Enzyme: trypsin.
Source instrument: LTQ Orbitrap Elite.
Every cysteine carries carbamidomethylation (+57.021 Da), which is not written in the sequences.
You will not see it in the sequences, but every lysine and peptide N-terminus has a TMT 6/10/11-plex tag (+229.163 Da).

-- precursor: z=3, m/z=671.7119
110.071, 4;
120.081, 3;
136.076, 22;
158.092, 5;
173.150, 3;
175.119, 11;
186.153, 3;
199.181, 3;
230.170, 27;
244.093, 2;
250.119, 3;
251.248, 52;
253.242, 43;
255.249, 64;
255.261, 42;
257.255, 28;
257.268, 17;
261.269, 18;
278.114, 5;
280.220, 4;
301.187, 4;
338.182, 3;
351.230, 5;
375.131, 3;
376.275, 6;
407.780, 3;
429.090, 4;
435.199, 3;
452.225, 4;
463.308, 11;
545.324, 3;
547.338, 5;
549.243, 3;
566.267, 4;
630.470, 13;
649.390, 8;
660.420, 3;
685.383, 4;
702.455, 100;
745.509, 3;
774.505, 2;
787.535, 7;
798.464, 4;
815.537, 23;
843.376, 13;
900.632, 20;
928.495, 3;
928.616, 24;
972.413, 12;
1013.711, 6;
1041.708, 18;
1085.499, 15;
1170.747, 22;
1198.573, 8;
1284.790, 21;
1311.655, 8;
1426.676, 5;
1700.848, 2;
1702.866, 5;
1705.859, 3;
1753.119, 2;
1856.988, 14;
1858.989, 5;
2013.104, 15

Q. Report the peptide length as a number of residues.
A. A total of 12 residues.

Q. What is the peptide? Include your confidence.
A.
* KDLLLENYNNYR, probability 0.99

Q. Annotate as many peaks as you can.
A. 136.076 -> Y immonium, 158.092 -> y1-17, 175.119 -> y1, 230.170 -> intact tag, 244.093 -> int. EN, 250.119 -> int. NY-28, 278.114 -> int. NY, 338.182 -> y2, 435.199 -> y3-17, 452.225 -> y3, 549.243 -> y4-17, 566.267 -> y4, 702.455 -> b2, 787.535 -> a3, 815.537 -> b3, 843.376 -> y6, 900.632 -> a4, 928.616 -> b4, 972.413 -> y7, 1013.711 -> a5, 1041.708 -> b5, 1085.499 -> y8, 1170.747 -> b6, 1198.573 -> y9, 1284.790 -> b7, 1311.655 -> y10, 1426.676 -> y11, 2013.104 -> prec

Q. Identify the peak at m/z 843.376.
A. Ion y6 is the peak at m/z 843.376: the last 6 residues (NYNNYR), charge 1+.